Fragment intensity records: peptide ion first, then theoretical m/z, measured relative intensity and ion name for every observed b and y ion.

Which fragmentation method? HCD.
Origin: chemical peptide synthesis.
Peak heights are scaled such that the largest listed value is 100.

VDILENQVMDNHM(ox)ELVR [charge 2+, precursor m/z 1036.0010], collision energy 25
MZ:175.119 ab:45 annotation:y1
MZ:274.187 ab:15 annotation:y2
MZ:328.187 ab:51 annotation:b3
MZ:387.271 ab:15 annotation:y3
MZ:516.314 ab:15 annotation:y4
MZ:570.313 ab:14 annotation:b5
MZ:663.349 ab:29 annotation:y5
MZ:684.356 ab:19 annotation:b6
MZ:751.348 ab:34 annotation:y12 2+
MZ:800.408 ab:17 annotation:y6
MZ:812.415 ab:27 annotation:b7
MZ:815.869 ab:27 annotation:y13 2+
MZ:872.411 ab:33 annotation:y14 2+
MZ:911.483 ab:25 annotation:b8
MZ:914.451 ab:37 annotation:y7
MZ:928.953 ab:54 annotation:y15 2+
MZ:1029.478 ab:39 annotation:y8
MZ:1042.524 ab:11 annotation:b9
MZ:1157.551 ab:9 annotation:b10
MZ:1160.519 ab:100 annotation:y9
MZ:1259.587 ab:43 annotation:y10
MZ:1387.646 ab:29 annotation:y11
MZ:1408.653 ab:9 annotation:b12
MZ:1501.689 ab:33 annotation:y12
MZ:1630.731 ab:18 annotation:y13

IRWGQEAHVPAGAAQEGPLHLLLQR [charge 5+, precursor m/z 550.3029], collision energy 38
MZ:175.119 ab:20 annotation:y1
MZ:270.192 ab:3 annotation:b2
MZ:303.178 ab:11 annotation:y2
MZ:330.547 ab:1 annotation:y8 3+
MZ:349.554 ab:1 annotation:y9 3+
MZ:385.701 ab:2 annotation:b6 2+
MZ:390.248 ab:33 annotation:y6 2+
MZ:416.262 ab:25 annotation:y3
MZ:421.219 ab:3 annotation:b7 2+
MZ:446.790 ab:2 annotation:y7 2+
MZ:489.749 ab:100 annotation:b8 2+
MZ:495.316 ab:11 annotation:y8 2+
MZ:523.827 ab:40 annotation:y9 2+
MZ:529.346 ab:45 annotation:y4
MZ:539.283 ab:57 annotation:b9 2+
MZ:587.809 ab:6 annotation:b10 2+
MZ:588.348 ab:16 annotation:y10 2+
MZ:623.328 ab:9 annotation:b11 2+
MZ:641.352 ab:3 annotation:b5
MZ:642.430 ab:56 annotation:y5
MZ:651.839 ab:34 annotation:b12 2+
MZ:687.357 ab:24 annotation:b13 2+
MZ:722.876 ab:5 annotation:b14 2+
MZ:770.394 ab:8 annotation:b6
MZ:779.489 ab:34 annotation:y6
MZ:786.905 ab:1 annotation:b15 2+
MZ:841.432 ab:25 annotation:b7
MZ:892.573 ab:8 annotation:y7
MZ:978.490 ab:13 annotation:b8
MZ:989.625 ab:3 annotation:y8
MZ:1046.647 ab:5 annotation:y9
MZ:1077.559 ab:32 annotation:b9
MZ:1175.690 ab:1 annotation:y10

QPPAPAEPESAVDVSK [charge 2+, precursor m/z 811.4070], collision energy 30
MZ:147.113 ab:11 annotation:y1
MZ:226.119 ab:10 annotation:b2
MZ:234.145 ab:22 annotation:y2
MZ:323.171 ab:4 annotation:b3
MZ:333.213 ab:9 annotation:y3
MZ:448.240 ab:14 annotation:y4
MZ:466.240 ab:14 annotation:y9 2+
MZ:547.309 ab:9 annotation:y5
MZ:614.806 ab:63 annotation:y12 2+
MZ:618.346 ab:6 annotation:y6
MZ:650.325 ab:5 annotation:y13 2+
MZ:698.851 ab:8 annotation:y14 2+
MZ:705.378 ab:9 annotation:y7
MZ:747.378 ab:18 annotation:y15 2+
MZ:834.420 ab:4 annotation:y8
MZ:931.473 ab:100 annotation:y9
MZ:1060.516 ab:20 annotation:y10
MZ:1131.553 ab:8 annotation:y11
MZ:1228.606 ab:76 annotation:y12
MZ:1299.643 ab:5 annotation:y13
MZ:1396.695 ab:58 annotation:y14
MZ:1475.701 ab:8 annotation:b15

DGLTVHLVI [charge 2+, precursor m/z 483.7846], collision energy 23
MZ:132.102 ab:83 annotation:y1
MZ:173.056 ab:11 annotation:b2
MZ:231.170 ab:14 annotation:y2
MZ:286.140 ab:23 annotation:b3
MZ:368.703 ab:14 annotation:b7 2+
MZ:481.313 ab:14 annotation:y4
MZ:580.382 ab:19 annotation:y5
MZ:623.315 ab:9 annotation:b6
MZ:681.429 ab:78 annotation:y6
MZ:736.399 ab:56 annotation:b7
MZ:794.513 ab:8 annotation:y7
MZ:835.467 ab:100 annotation:b8

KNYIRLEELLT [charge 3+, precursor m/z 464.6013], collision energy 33
MZ:120.066 ab:100 annotation:y1
MZ:136.074 ab:7 annotation:imm Y
MZ:233.150 ab:6 annotation:y2
MZ:338.200 ab:2 annotation:b5 2+
MZ:394.742 ab:3 annotation:b6 2+
MZ:406.208 ab:2 annotation:b3
MZ:459.264 ab:14 annotation:b7 2+
MZ:493.798 ab:1 annotation:y8 2+
MZ:519.293 ab:1 annotation:b4
MZ:523.785 ab:72 annotation:b8 2+
MZ:580.327 ab:42 annotation:b9 2+
MZ:636.869 ab:3 annotation:b10 2+
MZ:675.394 ab:6 annotation:b5
MZ:788.478 ab:3 annotation:b6
MZ:917.520 ab:14 annotation:b7
MZ:1046.563 ab:33 annotation:b8
MZ:1159.647 ab:18 annotation:b9

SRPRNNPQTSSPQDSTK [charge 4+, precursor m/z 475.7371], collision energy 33
MZ:147.113 ab:19 annotation:y1
MZ:244.140 ab:5 annotation:b2
MZ:248.160 ab:7 annotation:y2
MZ:306.172 ab:4 annotation:b5 2+
MZ:335.193 ab:22 annotation:y3
MZ:338.169 ab:66 annotation:y6 2+
MZ:363.194 ab:69 annotation:b6 2+
MZ:411.720 ab:16 annotation:b7 2+
MZ:450.219 ab:39 annotation:y4
MZ:475.749 ab:100 annotation:b8 2+
MZ:526.273 ab:31 annotation:b9 2+
MZ:569.789 ab:28 annotation:b10 2+
MZ:578.278 ab:23 annotation:y5
MZ:613.305 ab:54 annotation:b11 2+
MZ:675.331 ab:73 annotation:y6
MZ:762.363 ab:19 annotation:y7
MZ:849.395 ab:6 annotation:y8